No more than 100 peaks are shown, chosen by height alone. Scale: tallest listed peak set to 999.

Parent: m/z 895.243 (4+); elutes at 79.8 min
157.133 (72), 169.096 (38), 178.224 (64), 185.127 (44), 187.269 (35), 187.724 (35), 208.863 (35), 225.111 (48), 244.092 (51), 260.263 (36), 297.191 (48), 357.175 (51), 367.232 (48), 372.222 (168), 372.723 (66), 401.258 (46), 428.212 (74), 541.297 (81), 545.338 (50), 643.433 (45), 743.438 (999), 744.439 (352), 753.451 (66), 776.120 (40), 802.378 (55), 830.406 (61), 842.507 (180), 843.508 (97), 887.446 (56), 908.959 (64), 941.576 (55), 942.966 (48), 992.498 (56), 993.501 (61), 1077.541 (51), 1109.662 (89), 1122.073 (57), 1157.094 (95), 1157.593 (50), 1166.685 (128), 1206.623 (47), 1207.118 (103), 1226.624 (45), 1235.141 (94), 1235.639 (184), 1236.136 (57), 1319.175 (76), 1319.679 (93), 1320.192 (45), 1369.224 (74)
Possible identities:
* ALDQLLVLGTLLEGHADHVMDAVGPAVVPTVGTIR 90%
Elemental formula: C159H265N43O48S; Matched intensity: 77%; Cleavages seen: 11 of 34; Organism: Mycolicibacterium smegmatis; Neutral mass: 3576.943 Da
Peaks accounted for:
743.438	y7
744.439	y7 isotope
1235.639	b24^2 isotope
842.507	y8
372.222	y7^2
1166.685	y12
1207.118	b23^2 isotope
843.508	y8 isotope
1157.094	b22^2
1235.141	b24^2
1319.679	b26^2 isotope
1109.662	y11
541.297	b5
1319.175	b26^2
428.212	b4
157.133	a2
753.451	b7
372.723	y7^2 isotope
1236.136	b24^2 2nd isotope
941.576	y9
357.175	LDQ internal
244.092	DQ internal
545.338	y5
1157.593	b22^2 isotope
367.232	PAVV internal
1206.623	b23^2
1226.624	b24-NH3^2
185.127	b2
169.096	PA internal

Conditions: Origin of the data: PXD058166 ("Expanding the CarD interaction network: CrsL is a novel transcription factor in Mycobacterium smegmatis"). The material is from Mycolicibacterium smegmatis. Experimental condition: material: cells; genotype: ApeB-FLAG; treatment: anhydrotetracycline induction; dose: 10 ng/mL anhydrotetracycline; time: stationary phase (24 h); medium: Middlebrook 7H9 with 0.2% glycerol and 0.05% Tween 80; extract: anti-FLAG immunoprecipitation eluate. Digestion of the proteins employed trypsin. The measurements used Orbitrap Fusion Lumos as the mass spectrometer and HCD for fragmentation.